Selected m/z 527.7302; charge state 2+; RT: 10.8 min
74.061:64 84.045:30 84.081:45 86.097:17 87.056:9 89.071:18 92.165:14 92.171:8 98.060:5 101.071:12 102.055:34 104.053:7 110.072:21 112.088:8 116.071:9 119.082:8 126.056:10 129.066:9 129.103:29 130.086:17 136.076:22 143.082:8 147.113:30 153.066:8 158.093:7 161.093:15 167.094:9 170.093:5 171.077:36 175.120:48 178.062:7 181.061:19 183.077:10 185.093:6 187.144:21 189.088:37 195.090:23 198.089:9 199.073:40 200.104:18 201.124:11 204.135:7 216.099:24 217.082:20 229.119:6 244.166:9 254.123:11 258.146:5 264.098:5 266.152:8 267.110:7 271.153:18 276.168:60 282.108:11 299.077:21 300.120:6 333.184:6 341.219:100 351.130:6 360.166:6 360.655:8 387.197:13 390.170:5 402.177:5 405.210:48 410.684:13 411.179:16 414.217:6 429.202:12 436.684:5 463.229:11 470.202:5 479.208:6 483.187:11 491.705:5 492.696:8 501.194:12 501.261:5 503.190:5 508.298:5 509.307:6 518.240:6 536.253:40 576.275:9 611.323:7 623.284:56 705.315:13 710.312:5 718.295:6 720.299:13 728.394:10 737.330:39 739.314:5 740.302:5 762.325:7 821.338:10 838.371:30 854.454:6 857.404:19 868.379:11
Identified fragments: 175.120 y1, 276.168 y2, 405.210 y3, 536.253 y4, 623.284 y5, 737.330 y6, 838.371 y7, 217.082 b2, 158.093 y1-NH3, 387.197 y3-H2O, 518.240 y4-H2O, 720.299 y6-NH3, 360.166 y6-H2O(2+), 360.655 y6-NH3(2+), 410.684 y7-H2O(2+), 411.179 y7-NH3(2+), 199.073 b2-H2O, 300.120 b3-H2O, 501.194 b5-H2O, 102.055 a1, 189.088 a2, 74.061 immonium T, 84.045 immonium E-H2O, 87.056 immonium N, 104.053 immonium M, 112.088 immonium R-NH3
Putative IDs:
- ESTNSMETR (confidence 99%)
Intensity explained: 42% | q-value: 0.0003 | Organism: Mus musculus | Observed mass: 1053.446 Da | Order taken from the database: E1-S2

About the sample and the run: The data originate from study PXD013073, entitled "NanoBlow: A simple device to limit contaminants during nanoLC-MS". In terms of species, the sample is from Mus musculus. The proteins had been digested by trypsin. Mass spectrometer: Q Exactive. Fragmentation method: HCD.